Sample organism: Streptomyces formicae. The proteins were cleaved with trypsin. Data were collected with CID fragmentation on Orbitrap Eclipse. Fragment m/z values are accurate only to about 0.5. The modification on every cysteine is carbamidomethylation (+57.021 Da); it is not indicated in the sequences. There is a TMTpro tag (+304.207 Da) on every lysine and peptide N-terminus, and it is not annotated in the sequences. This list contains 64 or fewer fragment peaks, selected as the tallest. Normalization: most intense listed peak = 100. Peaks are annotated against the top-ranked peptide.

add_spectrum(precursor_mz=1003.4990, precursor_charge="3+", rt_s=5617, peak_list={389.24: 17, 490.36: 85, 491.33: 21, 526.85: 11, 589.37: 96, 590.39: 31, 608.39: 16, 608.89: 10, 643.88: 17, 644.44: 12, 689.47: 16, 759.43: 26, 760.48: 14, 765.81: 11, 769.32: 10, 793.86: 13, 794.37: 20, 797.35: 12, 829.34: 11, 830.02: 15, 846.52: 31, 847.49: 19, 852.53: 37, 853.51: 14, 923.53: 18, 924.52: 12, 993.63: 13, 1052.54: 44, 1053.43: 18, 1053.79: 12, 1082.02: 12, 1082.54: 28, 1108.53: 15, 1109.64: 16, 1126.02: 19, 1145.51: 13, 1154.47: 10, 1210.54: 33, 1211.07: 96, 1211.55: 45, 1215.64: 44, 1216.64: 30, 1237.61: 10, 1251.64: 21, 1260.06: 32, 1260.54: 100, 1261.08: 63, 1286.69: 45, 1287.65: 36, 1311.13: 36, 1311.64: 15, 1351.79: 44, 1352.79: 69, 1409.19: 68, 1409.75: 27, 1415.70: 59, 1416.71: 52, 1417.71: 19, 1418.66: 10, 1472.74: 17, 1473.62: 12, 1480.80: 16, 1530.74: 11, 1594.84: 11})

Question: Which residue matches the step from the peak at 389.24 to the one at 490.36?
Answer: It works out to 101.12, which fits threonine (T) (residue mass 101.05).

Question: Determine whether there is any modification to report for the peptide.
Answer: No, nothing to report.

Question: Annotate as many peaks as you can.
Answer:
mz,ion
389.24,y_3
490.36,y_4
589.37,y_5
759.43,y_7
846.52,y_8
993.63,y_9
1108.53,y_10
1351.79,y_12
769.32,y_15(2+)
797.35,y_16(2+)
689.47,b_4
852.53,b_5
923.53,b_6
1052.54,b_7
1215.64,b_8
608.39,b_8(2+)
1286.69,b_9
643.88,b_9(2+)
1415.70,b_10
1472.74,b_11
794.37,b_13(2+)
829.34,b_14(2+)
1082.02,b_18(2+)
1154.47,b_20(2+)
1210.54,b_21(2+)
1260.54,b_22(2+)
491.33,y_4 13C
590.39,y_5 13C
760.48,y_7 13C
847.49,y_8 13C
853.51,b_5 13C
924.52,b_6 13C
1053.43,b_7 13C
1216.64,b_8 13C
1287.65,b_9 13C
1416.71,b_10 13C
1473.62,b_11 13C

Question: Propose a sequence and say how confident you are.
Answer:
1. AAELYAEYAEGGGADQDFSGIVTTLR, 0.99

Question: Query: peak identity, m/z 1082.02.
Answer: m/z 1082.02 is due to b_18(2+), that is, the first 18 residues (AAELYAEYAEGGGADQDF), charge 2+.

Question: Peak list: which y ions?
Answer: y3, y4, y5, y7, y8, y9, y10, y12, y15 and y16.

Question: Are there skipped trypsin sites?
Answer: None were missed.

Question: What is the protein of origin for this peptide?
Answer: 3-hydroxyisobutyrate dehydrogenase (KY5_7617, A0A291QMI1), residues 271 to 296.